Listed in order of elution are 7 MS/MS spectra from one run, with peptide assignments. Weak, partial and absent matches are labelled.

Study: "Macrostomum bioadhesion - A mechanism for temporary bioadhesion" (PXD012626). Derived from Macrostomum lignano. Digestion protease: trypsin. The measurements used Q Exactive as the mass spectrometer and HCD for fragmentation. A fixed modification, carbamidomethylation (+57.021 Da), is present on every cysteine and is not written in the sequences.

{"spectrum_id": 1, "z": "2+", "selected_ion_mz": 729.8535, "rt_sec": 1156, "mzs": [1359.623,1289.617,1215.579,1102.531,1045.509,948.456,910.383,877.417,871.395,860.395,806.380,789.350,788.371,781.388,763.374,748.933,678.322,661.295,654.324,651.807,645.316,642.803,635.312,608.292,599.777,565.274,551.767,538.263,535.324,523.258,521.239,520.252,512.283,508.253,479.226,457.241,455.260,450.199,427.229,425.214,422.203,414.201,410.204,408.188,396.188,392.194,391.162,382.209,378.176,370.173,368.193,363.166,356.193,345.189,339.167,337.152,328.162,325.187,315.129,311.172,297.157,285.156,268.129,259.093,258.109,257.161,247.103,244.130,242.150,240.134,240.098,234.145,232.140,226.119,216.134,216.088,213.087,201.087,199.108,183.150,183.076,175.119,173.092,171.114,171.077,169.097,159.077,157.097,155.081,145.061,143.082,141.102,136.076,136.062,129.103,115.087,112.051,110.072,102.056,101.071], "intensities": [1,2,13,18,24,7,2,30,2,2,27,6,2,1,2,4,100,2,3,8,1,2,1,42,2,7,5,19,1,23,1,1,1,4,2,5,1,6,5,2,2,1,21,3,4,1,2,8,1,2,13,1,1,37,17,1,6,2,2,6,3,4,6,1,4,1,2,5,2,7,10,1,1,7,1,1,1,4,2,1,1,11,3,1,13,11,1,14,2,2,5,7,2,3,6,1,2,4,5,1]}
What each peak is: y(6) (678.32), y(12)++ (608.29), y(3) (345.19), y(8) (877.42), y(7) (806.38), y(10) (1045.51), y(10)++ (523.26), internal-P[Oxidation]GPAA (410.20), internal-P[Oxidation]GPAAQ (538.26), y(11) (1102.53), b(4)-H2O (339.17), b(2) (157.10), internal-P[Oxidation]G (171.08), y(12) (1215.58), internal-PAAQ (368.19), y(1) (175.12), internal-PA (169.10), internal-GSP[Oxidation]-H2O (240.10), y(13)++ (651.81), y(9) (948.46), internal-PA-CO (141.10), internal-PAA (240.13), b(3)-H2O (226.12), y(5) (565.27), a(2) (129.10), internal-P[Oxidation]GP (268.13), y(3)-NH3 (328.16), y(7)-NH3 (789.35), b(3) (244.13), internal-AA (143.08), y(11)++ (551.77), internal-SP[Oxidation] (201.09), y(4) (508.25), b(5)-H2O (396.19), internal-GSP[Oxidation] (258.11), internal-SP[Oxidation]-CO (173.09), internal-GPAA (297.16), internal-GSP[Oxidation]G (315.13), internal-GS (145.06), y(13)-H2O++ (642.80), internal-AQP[Oxidation]G (370.17), imm Y (136.08), b(9)-H2O (763.37), internal-GP (155.08), internal-GYP[Oxidation]G (391.16), y(12)-NH3++ (599.78), y(8)-NH3 (860.40), y(6)-NH3 (661.30), internal-SP[Oxidation]-H2O (183.08), b(8)-H2O (635.31), b(9) (781.39), y(2) (232.14), imm Q (101.07), internal-AA-CO (115.09), a(3) (216.13), y(14) (1359.62), b(5) (414.20)
Leading candidate: VGSP[Oxidation]GPAAQP[Oxidation]GYP[Oxidation]GR
Reliability: 0.90

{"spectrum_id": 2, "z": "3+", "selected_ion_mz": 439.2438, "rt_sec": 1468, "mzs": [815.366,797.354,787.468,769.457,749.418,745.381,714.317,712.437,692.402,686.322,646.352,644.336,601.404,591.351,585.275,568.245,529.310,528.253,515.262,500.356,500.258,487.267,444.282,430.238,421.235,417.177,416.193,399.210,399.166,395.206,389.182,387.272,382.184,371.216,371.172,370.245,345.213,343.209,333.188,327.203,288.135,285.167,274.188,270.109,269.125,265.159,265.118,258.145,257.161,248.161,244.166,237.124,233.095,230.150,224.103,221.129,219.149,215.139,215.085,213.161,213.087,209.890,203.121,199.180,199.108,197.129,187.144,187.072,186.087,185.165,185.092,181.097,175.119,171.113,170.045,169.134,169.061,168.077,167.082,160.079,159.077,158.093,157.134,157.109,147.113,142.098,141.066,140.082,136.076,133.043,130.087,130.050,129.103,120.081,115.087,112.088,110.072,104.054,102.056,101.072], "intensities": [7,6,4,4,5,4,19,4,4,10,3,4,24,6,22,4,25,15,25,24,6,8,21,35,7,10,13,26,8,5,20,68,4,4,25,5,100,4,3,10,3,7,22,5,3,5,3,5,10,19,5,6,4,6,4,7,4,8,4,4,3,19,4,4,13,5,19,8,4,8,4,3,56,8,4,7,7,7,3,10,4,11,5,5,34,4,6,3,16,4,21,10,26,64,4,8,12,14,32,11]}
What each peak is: y(3) (387.27), y(1) (175.12), imm E (102.06), b(3) (399.21), y(5) (601.40), y(4) (500.36), b(5) (585.28), y(2) (274.19), b(6) (714.32), b(4) (528.25), imm Q (101.07), y(1)-NH3 (158.09), a(6) (686.32), y(2)-NH3 (257.16), imm R-NH3 (112.09), b(2) (285.17), b(7) (815.37), b(7)-H2O (797.35), a(4) (500.26), y(1)-H2O (157.11), y(3)-NH3 (370.25), y(7) (787.47), b(5)-NH3 (568.25), b(3)-NH3 (382.18), y(6)-H2O (712.44), y(7)-H2O (769.46), a(3) (371.22)
Leading candidate: RQNEGETIIVR at M+1
Reliability: 0.99

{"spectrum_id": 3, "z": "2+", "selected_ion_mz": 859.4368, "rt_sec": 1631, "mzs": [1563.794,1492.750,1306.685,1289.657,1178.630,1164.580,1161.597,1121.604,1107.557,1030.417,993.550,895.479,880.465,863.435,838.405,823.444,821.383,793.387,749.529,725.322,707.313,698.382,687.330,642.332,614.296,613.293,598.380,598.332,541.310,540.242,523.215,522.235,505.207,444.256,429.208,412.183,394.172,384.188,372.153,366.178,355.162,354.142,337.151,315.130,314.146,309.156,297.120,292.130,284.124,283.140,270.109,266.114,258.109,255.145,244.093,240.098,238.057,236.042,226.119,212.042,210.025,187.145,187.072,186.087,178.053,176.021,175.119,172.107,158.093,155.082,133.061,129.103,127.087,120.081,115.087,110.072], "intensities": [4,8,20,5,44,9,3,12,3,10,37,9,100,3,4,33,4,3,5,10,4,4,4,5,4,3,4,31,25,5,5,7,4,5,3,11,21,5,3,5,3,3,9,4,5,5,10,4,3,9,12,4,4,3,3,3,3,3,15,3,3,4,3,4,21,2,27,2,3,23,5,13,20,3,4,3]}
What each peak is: y(9) (880.47), y(12) (1178.63), y(10) (993.55), y(8) (823.44), y(6) (598.33), y(1) (175.12), y(5) (541.31), b(2) (155.08), b(5)-H2O (394.17), y(13) (1306.69), a(2) (127.09), b(3) (226.12), y(11) (1121.60), b(5) (412.18), internal-GEQ-H2O (297.12), b(8) (725.32), b(4) (283.14), y(15) (1492.75), b(6)-H2O (522.24), internal-QGQ (314.15), y(13)-NH3 (1289.66), y(4) (444.26), b(6) (540.24), a(5) (384.19), b(6)-NH3 (523.22), b(9)-NH3 (821.38), b(9) (838.41), internal-QG (186.09), internal-GEQ (315.13), internal-EQ (258.11), b(8)-H2O (707.31), y(16) (1563.79), internal-PAGE (355.16), a(4) (255.15), y(12)-NH3 (1161.60), y(9)-NH3 (863.44), internal-GE (187.07), internal-EQ-H2O (240.10), internal-GEQG (372.15), y(1)-NH3 (158.09)
Leading candidate: GPAGEQGQIGPQGPP[Oxidation]GVR
Reliability: 0.70
Could also be: something else (prob. 0.30)

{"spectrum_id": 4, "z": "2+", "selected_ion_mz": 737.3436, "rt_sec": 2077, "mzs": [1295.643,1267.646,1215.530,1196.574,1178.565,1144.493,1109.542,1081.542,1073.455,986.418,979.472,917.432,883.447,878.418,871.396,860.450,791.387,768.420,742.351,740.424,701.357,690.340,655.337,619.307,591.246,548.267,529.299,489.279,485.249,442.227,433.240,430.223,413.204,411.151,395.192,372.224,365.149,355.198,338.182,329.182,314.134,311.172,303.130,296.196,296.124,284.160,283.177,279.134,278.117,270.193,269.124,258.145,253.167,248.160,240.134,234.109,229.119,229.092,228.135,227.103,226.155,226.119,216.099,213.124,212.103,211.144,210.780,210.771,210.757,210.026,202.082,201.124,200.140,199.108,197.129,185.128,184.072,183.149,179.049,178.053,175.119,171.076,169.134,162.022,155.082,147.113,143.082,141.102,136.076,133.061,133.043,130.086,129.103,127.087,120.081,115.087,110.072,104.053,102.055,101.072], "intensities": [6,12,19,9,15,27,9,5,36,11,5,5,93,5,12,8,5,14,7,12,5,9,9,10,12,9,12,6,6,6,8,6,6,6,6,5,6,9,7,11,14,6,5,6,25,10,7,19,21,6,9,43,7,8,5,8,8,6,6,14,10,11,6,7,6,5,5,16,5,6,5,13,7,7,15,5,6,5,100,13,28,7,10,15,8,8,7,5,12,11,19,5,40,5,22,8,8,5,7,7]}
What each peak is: b(3) (258.15), y(8) (1073.46), y(1) (175.12), y(9) (1144.49), imm F (120.08), y(10) (1215.53), imm Y (136.08), y(6) (871.40), b(4) (329.18), y(7) (986.42), imm Q (101.07), imm E (102.06), y(2) (338.18), y(5) (742.35), y(3) (485.25), b(4)-H2O (311.17), b(3)-H2O (240.13)
Leading candidate: SGLAASDEQEFYR at M+1
Reliability: 0.90

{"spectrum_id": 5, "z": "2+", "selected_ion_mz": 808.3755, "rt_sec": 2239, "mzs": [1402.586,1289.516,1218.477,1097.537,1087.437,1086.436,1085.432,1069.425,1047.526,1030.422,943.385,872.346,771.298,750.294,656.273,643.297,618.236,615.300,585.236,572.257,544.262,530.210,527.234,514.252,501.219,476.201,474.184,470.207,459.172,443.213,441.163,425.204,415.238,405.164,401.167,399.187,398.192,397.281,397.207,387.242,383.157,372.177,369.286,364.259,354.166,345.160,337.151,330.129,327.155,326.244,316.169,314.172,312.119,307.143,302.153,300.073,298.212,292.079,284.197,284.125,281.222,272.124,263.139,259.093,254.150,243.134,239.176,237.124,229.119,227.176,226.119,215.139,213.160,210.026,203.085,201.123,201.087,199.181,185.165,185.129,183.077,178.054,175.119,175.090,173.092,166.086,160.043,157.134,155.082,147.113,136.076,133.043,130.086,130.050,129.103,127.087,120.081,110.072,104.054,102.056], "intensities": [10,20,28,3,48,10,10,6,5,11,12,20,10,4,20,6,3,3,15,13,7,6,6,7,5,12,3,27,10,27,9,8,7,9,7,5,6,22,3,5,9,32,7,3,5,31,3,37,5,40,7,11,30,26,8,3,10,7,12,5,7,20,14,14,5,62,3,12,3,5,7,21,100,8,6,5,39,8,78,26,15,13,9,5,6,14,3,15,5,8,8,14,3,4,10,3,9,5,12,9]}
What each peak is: b(2) (213.16), a(2) (185.17), y(10) (1087.44), b(3) (326.24), y(11) (1218.48), y(3) (470.21), y(2) (307.14), b(4) (397.28), y(5) (656.27), y(7) (872.35), y(12) (1289.52), y(4) (585.24), imm C(cam) (133.04), imm M (104.05), y(8) (943.39), y(9) (1030.42), y(6) (771.30), internal-IIA (298.21), y(1)-H2O (129.10), imm Y (136.08), y(1) (147.11), internal-IAM (316.17), a(4) (369.29), y(10)-H2O (1069.43), y(1)-NH3 (130.09)
Leading candidate: VIIAMGSATDADYCK at M+1
Reliability: 0.90

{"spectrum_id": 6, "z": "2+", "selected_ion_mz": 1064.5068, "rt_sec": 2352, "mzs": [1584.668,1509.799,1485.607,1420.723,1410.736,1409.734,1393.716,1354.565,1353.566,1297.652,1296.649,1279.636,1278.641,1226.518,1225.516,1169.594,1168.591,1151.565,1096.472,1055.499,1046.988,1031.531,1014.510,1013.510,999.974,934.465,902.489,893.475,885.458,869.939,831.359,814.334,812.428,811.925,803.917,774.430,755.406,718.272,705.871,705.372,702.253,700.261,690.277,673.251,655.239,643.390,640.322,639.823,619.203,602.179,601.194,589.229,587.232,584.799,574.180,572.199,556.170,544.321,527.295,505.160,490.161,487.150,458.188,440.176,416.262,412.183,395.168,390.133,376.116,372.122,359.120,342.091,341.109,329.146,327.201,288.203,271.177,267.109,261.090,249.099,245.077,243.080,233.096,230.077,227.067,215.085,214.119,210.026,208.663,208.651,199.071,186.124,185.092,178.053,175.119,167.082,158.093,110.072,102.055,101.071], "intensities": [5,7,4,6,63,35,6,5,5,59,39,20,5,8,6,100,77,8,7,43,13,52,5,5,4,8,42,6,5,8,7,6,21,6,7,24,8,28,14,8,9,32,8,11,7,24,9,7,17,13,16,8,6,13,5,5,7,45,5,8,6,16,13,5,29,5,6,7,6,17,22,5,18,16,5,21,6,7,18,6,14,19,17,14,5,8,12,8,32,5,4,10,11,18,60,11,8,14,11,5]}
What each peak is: y(9) M+1 (1169.59), y(9) (1168.59), y(11) M+1 (1410.74), y(1) (175.12), y(10) M+1 (1297.65), y(8) (1031.53), y(4) (544.32), p-NH3++ (1055.50), y(7) (902.49), y(10) (1296.65), y(11) (1409.73), b(6)-H2O (700.26), y(3) (416.26), b(6) (718.27), y(5) (643.39), y(6) (774.43), internal-EDN (359.12), y(2) (288.20), y(13)++ M+1 (812.43), y(10)-H2O M+1 (1279.64), b(2)-H2O (243.08), b(2) (261.09), internal-EDN-H2O (341.11), b(3)-H2O (372.12), b(5) (619.20), a(2) (233.10), b(4)-H2O (487.15), b(5)-H2O (601.19), internal-DNV (329.15), imm H (110.07), y(11)++ M+1 (705.87), internal-DN (230.08), internal-ED (245.08), y(9)++ (584.80), b(5)-NH3 (602.18), internal-EDNV (458.19), internal-NV (214.12), a(1) (102.06), internal-NV-CO (186.12), y(10)-H2O++ M+1 (640.32), a(6) (690.28), b(4) (505.16), y(9)-NH3 (1151.57), y(11)++ (705.37), y(1)-NH3 (158.09), b(10) M+1 (1226.52), b(3) (390.13), b(7) (831.36), y(10)-H2O++ (639.82), internal-HE (267.11), b(9) (1096.47), internal-QHE (395.17), b(7)-NH3 (814.33), y(2)-NH3 (271.18), b(10) (1225.52), internal-HE-H2O (249.10), internal-MEDN (490.16), internal-MED (376.12), y(13)++ (811.93), internal-ED-H2O (227.07), y(10)-H2O (1278.64), y(8)-NH3 (1014.51), imm Q (101.07), b(11) M+1 (1354.57), y(7)-NH3 (885.46), b(11) (1353.57), y(4)-NH3 (527.30), internal-NVL (327.20)
Leading candidate: EMEDNVLQHEQMVQQLR at M+1
Reliability: 0.99

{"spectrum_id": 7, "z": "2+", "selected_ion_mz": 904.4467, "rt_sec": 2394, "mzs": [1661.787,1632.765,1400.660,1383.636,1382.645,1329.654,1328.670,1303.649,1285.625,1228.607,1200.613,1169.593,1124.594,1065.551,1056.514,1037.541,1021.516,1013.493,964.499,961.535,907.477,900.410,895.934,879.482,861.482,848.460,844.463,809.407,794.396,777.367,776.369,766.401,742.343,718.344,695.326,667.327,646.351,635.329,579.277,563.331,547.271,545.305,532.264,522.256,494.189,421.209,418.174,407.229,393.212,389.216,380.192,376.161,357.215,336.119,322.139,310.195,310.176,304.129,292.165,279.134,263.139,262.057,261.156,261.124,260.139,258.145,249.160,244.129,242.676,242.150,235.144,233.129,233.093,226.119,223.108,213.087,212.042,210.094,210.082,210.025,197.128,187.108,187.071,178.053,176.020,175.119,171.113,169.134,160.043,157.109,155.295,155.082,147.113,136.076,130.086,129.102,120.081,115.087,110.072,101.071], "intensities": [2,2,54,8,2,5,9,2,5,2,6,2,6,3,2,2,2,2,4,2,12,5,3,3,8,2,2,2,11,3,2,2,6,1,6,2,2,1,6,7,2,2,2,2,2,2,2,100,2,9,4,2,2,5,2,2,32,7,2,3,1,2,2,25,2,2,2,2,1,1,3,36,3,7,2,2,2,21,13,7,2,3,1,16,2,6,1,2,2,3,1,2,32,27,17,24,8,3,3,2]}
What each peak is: y(3) (407.23), b(12) (1400.66), internal-PY-CO (233.13), y(1) (147.11), y(2) (310.18), imm Y (136.08), internal-PY (261.12), y(1)-H2O (129.10), y(1)-NH3 (130.09), b(7) (907.48), b(6) (794.40), y(3)-H2O (389.22), b(12)-NH3 (1383.64), imm F (120.08), internal-GTY-H2O (304.13), y(5) (579.28), y(6) (742.34), b(5) (695.33), a(10) (1200.61), y(8) (900.41), b(11) (1285.63), internal-YGD (336.12), b(8) (964.50), a(7) (879.48), internal-YV-CO (235.14), b(6)-NH3 (777.37), b(9) (1065.55), y(2)-H2O (292.17), internal-GTY (322.14), y(9) (1013.49), a(6) (766.40), a(5) (667.33), b(10) (1228.61), y(14)-H2O (1632.77), internal-DP (213.09), internal-FNN (376.16), y(4) (522.26), b(4) (532.26), b(12)-H2O (1382.65), internal-YV (263.14), internal-LG (171.11)
Leading candidate: RFNNYVLGTYGDPYK at M+1
Reliability: 0.99